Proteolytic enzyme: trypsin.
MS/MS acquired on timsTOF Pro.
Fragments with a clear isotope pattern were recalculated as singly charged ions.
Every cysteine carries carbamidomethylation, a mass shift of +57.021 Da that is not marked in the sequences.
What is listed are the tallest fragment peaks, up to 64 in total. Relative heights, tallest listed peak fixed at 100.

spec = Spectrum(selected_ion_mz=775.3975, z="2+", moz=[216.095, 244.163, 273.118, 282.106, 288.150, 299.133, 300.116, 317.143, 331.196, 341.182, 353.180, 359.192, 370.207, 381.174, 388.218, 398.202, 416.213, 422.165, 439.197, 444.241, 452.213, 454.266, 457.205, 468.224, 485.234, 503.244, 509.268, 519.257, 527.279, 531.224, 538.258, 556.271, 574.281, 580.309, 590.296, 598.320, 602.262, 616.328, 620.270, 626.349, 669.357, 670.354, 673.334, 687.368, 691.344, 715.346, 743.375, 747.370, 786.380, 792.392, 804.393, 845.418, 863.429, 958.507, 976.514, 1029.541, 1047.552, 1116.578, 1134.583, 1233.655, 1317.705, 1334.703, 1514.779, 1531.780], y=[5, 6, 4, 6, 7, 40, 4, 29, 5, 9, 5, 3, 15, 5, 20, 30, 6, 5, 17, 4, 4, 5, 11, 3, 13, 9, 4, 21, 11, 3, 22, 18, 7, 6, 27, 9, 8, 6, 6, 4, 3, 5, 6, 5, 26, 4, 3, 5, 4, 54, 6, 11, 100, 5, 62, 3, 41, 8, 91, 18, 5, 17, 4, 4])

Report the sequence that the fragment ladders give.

Neutral mass 1548.780 Da (precursor m/z 775.3975, 2+).

y-ion ladder, read starting at the C-terminus, from H2O plus a proton (19.018):
y2 244.163: +225.145 = maybe K + P; order not shown
y3 331.196: +87.033 = S
y4 388.218: +57.022 = G
y5 519.257: +131.039 = M
y6 590.296: +71.039 = A
y7 691.344: +101.048 = T
y8 792.392: +101.048 = T
y9 863.429: +71.037 = A
y10 976.514: +113.085 = L/I
y11 1047.552: +71.038 = A
y12 1134.583: +87.031 = S
y13 1233.655: +99.072 = V
y14 1334.703: +101.048 = T
What is left from the last y ion to MH+: 215.08 = maybe N + T, or Q + S; order not shown

b ladder, read from the N-terminal end, beginning with a proton (1.007):
b2 216.095: +215.088 = maybe N + T, or Q + S; order not shown
b3 317.143: +101.048 = T
b4 416.213: +99.070 = V
b5 503.244: +87.031 = S
b6 574.281: +71.037 = A
b7 687.368: +113.087 = L/I

From these steps alone: [gap 215.088]TVSALATTAMGS[gap 225.145]. L is written for L/I.

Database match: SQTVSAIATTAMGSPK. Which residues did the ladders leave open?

215.088 = SQ (calculated 215.091)
225.145 = PK (calculated 225.148)
The whole peptide comes to 1548.782 Da, against 1548.780 measured.

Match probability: 99%
Peak annotations: y2 at 244.163; y3 at 331.196; y4 at 388.218; y5 at 519.257; y6 at 590.296; y7 at 691.344; y8 at 792.392; y9 at 863.429; y10 at 976.514; y11 at 1047.552; y12 at 1134.583; y13 at 1233.655; y14 at 1334.703; b2 at 216.095; b3 at 317.143; b4 at 416.213; b5 at 503.244; b6 at 574.281; b7 at 687.368; y4-18 at 370.207; y7-18 at 673.334; y9-18 at 845.418; y10-18 at 958.507; y11-18 at 1029.541; y12-18 at 1116.578; b3-18 at 299.133; b3-17 at 300.116; b4-18 at 398.202; b5-18 at 485.234; b6-18 at 556.271; b7-18 at 669.357; internal-TVSA at 359.192